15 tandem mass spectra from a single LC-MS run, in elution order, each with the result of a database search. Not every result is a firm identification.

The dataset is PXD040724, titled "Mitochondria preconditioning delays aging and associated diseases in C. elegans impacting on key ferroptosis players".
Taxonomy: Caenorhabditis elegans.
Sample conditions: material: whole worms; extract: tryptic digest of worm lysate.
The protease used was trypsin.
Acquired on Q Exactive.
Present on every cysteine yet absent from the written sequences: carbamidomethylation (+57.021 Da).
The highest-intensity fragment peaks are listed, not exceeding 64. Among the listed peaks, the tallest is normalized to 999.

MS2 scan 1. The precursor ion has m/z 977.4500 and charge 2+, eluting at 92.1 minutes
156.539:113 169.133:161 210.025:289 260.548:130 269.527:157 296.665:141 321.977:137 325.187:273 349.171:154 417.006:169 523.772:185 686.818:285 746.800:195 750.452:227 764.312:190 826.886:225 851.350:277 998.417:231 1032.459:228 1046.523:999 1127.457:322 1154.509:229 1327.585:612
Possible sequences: {"VSDPVQSLEFSYDHDSK selected as M+1": "85%", "anything else": "15%"}
Fragment annotation: 349.171 -> y3, 764.312 -> y6, 851.350 -> y7, 998.417 -> y8, 1127.457 -> y9, 1327.585 -> y11, 325.187 -> internal-PVQ

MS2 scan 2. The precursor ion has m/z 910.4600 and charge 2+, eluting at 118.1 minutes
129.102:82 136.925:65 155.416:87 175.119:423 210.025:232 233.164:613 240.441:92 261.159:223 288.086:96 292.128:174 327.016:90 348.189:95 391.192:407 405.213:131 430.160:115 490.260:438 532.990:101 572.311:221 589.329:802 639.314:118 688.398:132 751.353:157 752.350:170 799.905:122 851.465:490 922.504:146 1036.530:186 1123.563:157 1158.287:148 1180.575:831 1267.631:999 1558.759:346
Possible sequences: {"FLSGFSGSNAYVVVTDR selected as M+1": "99%"}
Fragment annotation: 175.119 -> y1, 391.192 -> y3, 490.260 -> y4, 589.329 -> y5, 688.398 -> y6, 851.465 -> y7, 922.504 -> y8, 1036.530 -> y9, 1123.563 -> y10, 1180.575 -> y11, 1267.631 -> y12, 1558.759 -> y15, 261.159 -> b2, 348.189 -> b3, 405.213 -> b4, 639.314 -> b6, 572.311 -> y5-NH3, 233.164 -> a2, 292.128 -> internal-SGF

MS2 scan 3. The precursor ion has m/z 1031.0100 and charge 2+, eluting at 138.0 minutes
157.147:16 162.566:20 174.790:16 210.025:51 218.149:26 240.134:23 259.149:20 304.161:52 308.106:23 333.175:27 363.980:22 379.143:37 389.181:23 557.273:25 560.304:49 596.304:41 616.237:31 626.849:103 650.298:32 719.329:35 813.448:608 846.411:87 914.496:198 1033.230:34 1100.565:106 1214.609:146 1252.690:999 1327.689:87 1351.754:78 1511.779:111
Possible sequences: {"VSACSDLLNWTPGVNLDAK selected as M+1": "90%"}
Fragment annotation: 218.149 -> y2, 333.175 -> y3, 560.304 -> y5, 813.448 -> y8, 914.496 -> y9, 1100.565 -> y10, 1214.609 -> y11, 1327.689 -> y12, 846.411 -> b8, 240.134 -> b3-H2O, 596.304 -> internal-PGVNLD

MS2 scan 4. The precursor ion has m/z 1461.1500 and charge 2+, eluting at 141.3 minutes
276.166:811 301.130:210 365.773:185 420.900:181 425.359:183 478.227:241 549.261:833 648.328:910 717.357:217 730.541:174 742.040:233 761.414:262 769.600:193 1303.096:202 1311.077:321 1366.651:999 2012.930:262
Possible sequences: {"WNPYSMEGGSTCAISGENFAIVASDTR selected as M+1": "90%"}
Fragment annotation: 276.166 -> y2, 478.227 -> y4, 549.261 -> y5, 648.328 -> y6, 761.414 -> y7, 1366.651 -> y13, 2012.930 -> y20, 301.130 -> b2

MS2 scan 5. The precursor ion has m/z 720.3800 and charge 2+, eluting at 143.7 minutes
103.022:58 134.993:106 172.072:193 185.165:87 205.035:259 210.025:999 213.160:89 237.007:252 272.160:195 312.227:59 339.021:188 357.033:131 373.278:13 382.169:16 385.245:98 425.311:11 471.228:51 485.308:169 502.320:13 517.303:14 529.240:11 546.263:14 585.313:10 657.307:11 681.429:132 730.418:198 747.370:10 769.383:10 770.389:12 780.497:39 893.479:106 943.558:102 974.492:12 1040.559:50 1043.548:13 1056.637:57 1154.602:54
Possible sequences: {"GNINFYPMELLK selected as M+1": "99%"}
Fragment annotation: 373.278 -> y3, 502.320 -> y4, 730.418 -> y6, 893.479 -> y7, 1040.559 -> y8, 1154.602 -> y9, 172.072 -> b2, 546.263 -> b5, 382.169 -> b4-NH3, 529.240 -> b5-NH3

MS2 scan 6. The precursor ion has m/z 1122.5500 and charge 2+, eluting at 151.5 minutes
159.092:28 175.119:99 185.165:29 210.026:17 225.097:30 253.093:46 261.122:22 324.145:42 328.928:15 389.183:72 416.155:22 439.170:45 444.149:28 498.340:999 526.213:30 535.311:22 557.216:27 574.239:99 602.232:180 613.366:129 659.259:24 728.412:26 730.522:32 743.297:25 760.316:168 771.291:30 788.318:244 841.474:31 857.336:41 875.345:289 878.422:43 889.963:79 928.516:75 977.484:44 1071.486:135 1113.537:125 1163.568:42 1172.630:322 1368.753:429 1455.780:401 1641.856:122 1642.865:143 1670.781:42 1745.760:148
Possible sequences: {"WYDHWSPVPYAIDDPLLR selected as M+1": "99%"}
Fragment annotation: 175.119 -> y1, 498.340 -> y4, 613.366 -> y5, 841.474 -> y7, 1172.630 -> y10, 1368.753 -> y12, 1455.780 -> y13, 1641.856 -> y14, 889.963 -> y15^2, 602.232 -> b4, 788.318 -> b5, 875.345 -> b6, 1745.760 -> b14, 857.336 -> b6-H2O, 574.239 -> a4, 760.316 -> a5, 1113.537 -> prec-NH3^2, 225.097 -> internal-DH-CO, 253.093 -> internal-DH, 261.122 -> internal-PY, 324.145 -> internal-HW, 416.155 -> internal-YDH, 439.170 -> internal-DHW, 159.092 -> imm(W), 1642.865 -> y14+i

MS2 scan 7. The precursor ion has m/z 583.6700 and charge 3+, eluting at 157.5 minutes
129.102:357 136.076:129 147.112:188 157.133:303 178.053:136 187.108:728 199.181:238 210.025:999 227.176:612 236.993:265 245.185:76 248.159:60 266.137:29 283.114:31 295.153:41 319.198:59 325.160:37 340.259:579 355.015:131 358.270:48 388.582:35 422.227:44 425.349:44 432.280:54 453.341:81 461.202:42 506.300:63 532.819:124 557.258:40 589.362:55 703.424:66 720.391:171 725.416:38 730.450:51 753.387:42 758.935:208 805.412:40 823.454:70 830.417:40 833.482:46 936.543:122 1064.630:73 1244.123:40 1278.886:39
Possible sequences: {"DVQDIIKLDYLLATK selected as M+1": "98%"}
Fragment annotation: 147.112 -> y1, 248.159 -> y2, 319.198 -> y3, 432.280 -> y4, 823.454 -> y7, 936.543 -> y8, 1064.630 -> y9, 532.819 -> y9^2, 589.362 -> y10^2, 703.424 -> y12^2, 129.102 -> y1-H2O, 758.935 -> y13-NH3^2, 187.108 -> a2, 136.076 -> imm(Y)

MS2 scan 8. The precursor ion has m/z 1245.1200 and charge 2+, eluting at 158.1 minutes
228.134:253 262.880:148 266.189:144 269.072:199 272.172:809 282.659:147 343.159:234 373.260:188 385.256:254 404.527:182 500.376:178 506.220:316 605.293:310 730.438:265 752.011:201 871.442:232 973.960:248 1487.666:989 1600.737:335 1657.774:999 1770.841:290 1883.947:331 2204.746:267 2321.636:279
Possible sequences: {"NLDYVLLGLGDSNYSSYQTIPR selected as M+1": "90%"}
Fragment annotation: 272.172 -> y2, 385.256 -> y3, 1487.666 -> y13, 1600.737 -> y14, 1657.774 -> y15, 1770.841 -> y16, 1883.947 -> y17, 228.134 -> b2, 343.159 -> b3, 506.220 -> b4, 605.293 -> b5, 871.442 -> b8-NH3

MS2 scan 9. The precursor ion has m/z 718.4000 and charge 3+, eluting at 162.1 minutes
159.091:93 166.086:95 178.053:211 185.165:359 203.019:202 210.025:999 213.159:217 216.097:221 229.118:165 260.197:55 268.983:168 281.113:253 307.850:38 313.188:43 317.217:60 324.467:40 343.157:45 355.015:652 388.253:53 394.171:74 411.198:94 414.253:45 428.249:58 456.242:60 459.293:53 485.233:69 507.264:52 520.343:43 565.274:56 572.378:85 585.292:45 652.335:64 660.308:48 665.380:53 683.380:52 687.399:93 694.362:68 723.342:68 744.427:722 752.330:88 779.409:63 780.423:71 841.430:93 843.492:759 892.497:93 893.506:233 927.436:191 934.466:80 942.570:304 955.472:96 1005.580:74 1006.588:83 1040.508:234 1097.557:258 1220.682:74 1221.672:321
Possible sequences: {"GGQSVQVVVNELVVGDIAQIK selected as M+1": "75%", "GGQSVQVVVN(deam)ELVVGDIAQIK": "10%", "anything else": "15%"}
Either deamidation, or the instrument picked a heavier isotope.
Fragment annotation for the first candidate: 260.197 -> y2, 388.253 -> y3, 459.293 -> y4, 572.378 -> y5, 687.399 -> y6, 744.427 -> y7, 843.492 -> y8, 942.570 -> y9, 1097.557 -> b11, 411.198 -> b5-H2O, 313.188 -> internal-VVN, 456.242 -> internal-VNEL

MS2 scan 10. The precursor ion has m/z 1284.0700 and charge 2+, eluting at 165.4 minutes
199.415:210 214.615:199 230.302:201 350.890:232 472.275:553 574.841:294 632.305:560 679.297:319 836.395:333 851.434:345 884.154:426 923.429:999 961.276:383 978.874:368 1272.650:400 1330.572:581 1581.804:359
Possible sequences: {"VSFTNMAQCVVN(deam)EYSGFCPLDK": "55%", "anything else": "45%"}
Fragment annotation: 472.275 -> y4, 632.305 -> y5, 836.395 -> y7, 923.429 -> y8

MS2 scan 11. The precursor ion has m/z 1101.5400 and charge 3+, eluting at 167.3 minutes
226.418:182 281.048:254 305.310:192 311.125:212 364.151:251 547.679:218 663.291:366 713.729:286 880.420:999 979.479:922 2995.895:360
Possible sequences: {"AEYIDAPISGGVTGAQQATLTFMVGAGNDATFK selected as M+1": "55%", "anything else": "45%"}
Fragment annotation: 880.420 -> y9, 979.479 -> y10, 364.151 -> b3, 663.291 -> b6

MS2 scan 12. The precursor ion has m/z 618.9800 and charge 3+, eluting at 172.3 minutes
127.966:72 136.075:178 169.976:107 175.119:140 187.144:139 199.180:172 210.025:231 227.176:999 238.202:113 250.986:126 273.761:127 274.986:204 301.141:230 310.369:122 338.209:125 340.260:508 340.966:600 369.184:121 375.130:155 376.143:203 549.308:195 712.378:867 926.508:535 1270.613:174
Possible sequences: {"VDCPEDLVTIYNIFR selected as M+1": "90%"}
Fragment annotation: 175.119 -> y1, 549.308 -> y4, 712.378 -> y5, 926.508 -> y7, 375.130 -> b3, 136.075 -> imm(Y)

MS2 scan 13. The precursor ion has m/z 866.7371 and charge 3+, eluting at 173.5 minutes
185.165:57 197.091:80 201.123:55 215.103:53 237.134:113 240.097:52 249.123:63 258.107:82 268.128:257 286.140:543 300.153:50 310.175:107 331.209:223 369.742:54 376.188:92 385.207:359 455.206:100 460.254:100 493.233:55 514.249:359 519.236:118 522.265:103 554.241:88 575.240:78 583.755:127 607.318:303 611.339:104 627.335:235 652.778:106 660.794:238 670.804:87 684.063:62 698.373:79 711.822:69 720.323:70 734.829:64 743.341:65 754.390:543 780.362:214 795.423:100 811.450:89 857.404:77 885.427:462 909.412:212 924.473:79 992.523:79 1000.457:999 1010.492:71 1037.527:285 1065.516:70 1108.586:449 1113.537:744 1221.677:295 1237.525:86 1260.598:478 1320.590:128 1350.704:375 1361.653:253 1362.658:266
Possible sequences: {"VHGLN(deam)GSNEQEATFLDMFFEGVR": "90%"}
Fragment annotation: 331.209 -> y3, 460.254 -> y4, 607.318 -> y5, 754.390 -> y6, 885.427 -> y7, 1000.457 -> y8, 1113.537 -> y9, 1260.598 -> y10, 1361.653 -> y11, 237.134 -> b2, 522.265 -> b5, 780.362 -> b8, 909.412 -> b9, 455.206 -> b9^2, 519.236 -> b10^2, 583.755 -> b11^2, 743.341 -> b14^2, 575.240 -> b11-NH3^2, 1320.590 -> b13-H2O, 660.794 -> b13-H2O^2, 240.097 -> internal-EQ-H2O, 249.123 -> internal-TF, 258.107 -> internal-EQ, 286.140 -> internal-GLN(deam), 376.188 -> internal-FLD, 1362.658 -> y11+i

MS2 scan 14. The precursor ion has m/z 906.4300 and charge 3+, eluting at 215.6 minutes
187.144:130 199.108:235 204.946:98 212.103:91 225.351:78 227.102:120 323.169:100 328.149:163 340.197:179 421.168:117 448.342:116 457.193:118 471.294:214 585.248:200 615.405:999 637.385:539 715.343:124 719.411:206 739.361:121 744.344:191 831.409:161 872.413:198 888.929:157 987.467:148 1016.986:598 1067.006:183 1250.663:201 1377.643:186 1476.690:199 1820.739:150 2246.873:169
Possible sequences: {"TPEEQVWADAIVDQFKDFMGSFR selected as M+1": "90%"}
Fragment annotation: 744.344 -> y6, 987.467 -> y8, 1377.643 -> y11, 1476.690 -> y12, 1016.986 -> y17^2, 872.413 -> y22^3, 199.108 -> b2, 328.149 -> b3, 457.193 -> b4, 585.248 -> b5

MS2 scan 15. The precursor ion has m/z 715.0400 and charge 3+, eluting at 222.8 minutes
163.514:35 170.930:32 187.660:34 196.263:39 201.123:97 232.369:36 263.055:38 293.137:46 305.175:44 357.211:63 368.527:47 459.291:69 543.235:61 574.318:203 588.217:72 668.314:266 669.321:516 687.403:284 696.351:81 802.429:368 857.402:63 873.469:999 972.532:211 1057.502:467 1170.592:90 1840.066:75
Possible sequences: {"ISVGIEDLDDLVADLDQALK selected as M+1": "90%"}
Fragment annotation: 459.291 -> y4, 574.318 -> y5, 687.403 -> y6, 802.429 -> y7, 873.469 -> y8, 972.532 -> y9, 201.123 -> b2, 357.211 -> b4, 1057.502 -> b10, 1170.592 -> b11, 696.351 -> b7-H2O